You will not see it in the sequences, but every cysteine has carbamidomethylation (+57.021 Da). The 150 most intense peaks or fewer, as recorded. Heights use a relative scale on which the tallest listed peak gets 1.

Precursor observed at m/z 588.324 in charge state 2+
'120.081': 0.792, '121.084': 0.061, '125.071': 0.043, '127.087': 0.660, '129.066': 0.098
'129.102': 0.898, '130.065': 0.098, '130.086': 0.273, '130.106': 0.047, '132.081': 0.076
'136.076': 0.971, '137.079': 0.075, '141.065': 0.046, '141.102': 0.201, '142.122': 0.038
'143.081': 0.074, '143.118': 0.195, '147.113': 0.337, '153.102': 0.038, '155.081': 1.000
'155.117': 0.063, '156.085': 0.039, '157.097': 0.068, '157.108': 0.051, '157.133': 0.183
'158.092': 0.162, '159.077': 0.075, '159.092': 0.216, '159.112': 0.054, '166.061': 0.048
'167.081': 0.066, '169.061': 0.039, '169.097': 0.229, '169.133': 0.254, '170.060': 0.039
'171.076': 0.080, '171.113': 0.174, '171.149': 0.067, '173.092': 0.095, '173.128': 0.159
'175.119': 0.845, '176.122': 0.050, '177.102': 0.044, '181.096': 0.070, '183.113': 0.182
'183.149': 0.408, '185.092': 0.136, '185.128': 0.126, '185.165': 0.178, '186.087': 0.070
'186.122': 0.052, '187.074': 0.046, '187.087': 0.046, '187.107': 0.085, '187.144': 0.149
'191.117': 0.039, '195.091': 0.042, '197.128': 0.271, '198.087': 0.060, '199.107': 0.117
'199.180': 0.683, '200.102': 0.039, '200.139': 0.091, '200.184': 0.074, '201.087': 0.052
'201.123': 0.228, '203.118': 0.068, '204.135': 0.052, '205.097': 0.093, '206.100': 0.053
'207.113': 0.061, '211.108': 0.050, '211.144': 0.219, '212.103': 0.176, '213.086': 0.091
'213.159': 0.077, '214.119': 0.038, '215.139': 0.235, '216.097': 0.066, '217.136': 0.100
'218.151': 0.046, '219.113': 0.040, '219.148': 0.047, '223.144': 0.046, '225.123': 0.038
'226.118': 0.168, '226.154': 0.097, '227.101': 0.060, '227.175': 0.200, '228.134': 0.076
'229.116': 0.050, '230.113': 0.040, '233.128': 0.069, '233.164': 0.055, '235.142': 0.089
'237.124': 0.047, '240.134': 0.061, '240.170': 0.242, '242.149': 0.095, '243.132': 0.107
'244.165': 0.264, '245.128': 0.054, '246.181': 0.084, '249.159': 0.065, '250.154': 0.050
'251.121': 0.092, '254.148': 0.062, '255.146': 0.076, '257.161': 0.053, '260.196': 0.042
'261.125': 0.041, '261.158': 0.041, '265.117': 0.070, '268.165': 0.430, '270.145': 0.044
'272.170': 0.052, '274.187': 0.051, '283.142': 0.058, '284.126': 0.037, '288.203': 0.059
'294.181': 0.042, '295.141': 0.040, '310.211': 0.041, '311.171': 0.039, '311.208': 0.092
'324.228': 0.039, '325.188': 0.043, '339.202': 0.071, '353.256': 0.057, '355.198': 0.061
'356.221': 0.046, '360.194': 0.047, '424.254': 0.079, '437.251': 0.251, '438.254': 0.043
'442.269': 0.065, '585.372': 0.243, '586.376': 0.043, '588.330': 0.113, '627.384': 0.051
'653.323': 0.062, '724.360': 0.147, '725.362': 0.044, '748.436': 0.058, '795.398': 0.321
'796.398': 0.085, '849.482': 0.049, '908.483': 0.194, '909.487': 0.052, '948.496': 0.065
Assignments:
| m/z | ion |
|---|---|
| 175.119 | y1 |
| 274.187 | y2 |
| 437.251 | y3 |
| 653.323 | y5 |
| 724.360 | y6 |
| 795.398 | y7 |
| 908.483 | y8 |
| 155.081 | b2 |
| 268.165 | b3 |
| 157.108 | y1-H2O |
| 158.092 | y1-NH3 |
| 257.161 | y2-NH3 |
| 250.154 | b3-H2O |
| 127.087 | a2 |
| 240.170 | a3 |
| 324.228 | PII internal |
| 136.076 | imm Y |
| 137.079 | imm Y isotope |
| 156.085 | b2 isotope |
| 176.122 | y1 isotope |
| 438.254 | y3 isotope |
| 725.362 | y6 isotope |
| 796.398 | y7 isotope |
| 909.487 | y8 isotope |
Putative IDs:
* GPIIAATDYVR, 0.99
PTMs: none; Theoretical neutral mass: 1174.6346 Da; Matched intensity: 30%; Cleavages seen: 8 of 10; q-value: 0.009

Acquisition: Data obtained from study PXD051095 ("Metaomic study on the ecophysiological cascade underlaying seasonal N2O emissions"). Conditions of this sample: organism: wastewater treatment plant microbial community; extract: total protein, tryptic peptides. Proteins were cut into peptides with trypsin. Note that the data were acquired on Q Exactive Plus with HCD fragmentation.